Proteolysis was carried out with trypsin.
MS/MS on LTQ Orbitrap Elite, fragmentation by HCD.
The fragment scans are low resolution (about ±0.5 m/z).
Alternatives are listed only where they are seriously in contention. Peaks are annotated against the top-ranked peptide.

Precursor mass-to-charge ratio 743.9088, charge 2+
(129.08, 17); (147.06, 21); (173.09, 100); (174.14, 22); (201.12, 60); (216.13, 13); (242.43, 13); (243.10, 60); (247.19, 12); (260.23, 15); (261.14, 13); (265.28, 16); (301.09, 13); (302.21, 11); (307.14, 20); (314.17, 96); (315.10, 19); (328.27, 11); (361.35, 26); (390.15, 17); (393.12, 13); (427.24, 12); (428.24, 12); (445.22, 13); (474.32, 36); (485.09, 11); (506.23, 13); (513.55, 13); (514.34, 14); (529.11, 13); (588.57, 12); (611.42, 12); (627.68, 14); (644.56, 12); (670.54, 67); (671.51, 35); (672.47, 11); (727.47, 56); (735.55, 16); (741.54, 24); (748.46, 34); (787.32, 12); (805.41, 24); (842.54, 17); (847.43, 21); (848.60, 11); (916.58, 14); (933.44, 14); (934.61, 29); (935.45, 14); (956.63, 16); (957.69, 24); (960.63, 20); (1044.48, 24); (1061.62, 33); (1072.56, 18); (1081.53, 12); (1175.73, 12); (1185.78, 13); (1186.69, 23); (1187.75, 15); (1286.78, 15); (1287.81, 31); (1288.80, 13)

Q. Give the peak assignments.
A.
| m/z | ion |
|---|---|
| 129.08 | y1-H2O |
| 147.06 | y1 |
| 173.09 | a2 |
| 201.12 | b2 |
| 260.23 | y2 |
| 361.35 | y3 |
| 474.32 | y4 |
| 514.34 | b5-NH3 |
| 670.54 | y6 |
| 671.51 | y6 isotope |
| 741.54 | y7 |
| 842.54 | y8 |
| 956.63 | y9 |
| 1185.78 | y11 |
| 1286.78 | y12 |

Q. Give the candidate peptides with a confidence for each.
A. TVTNDNTAPVLTLK
P(correct): 99%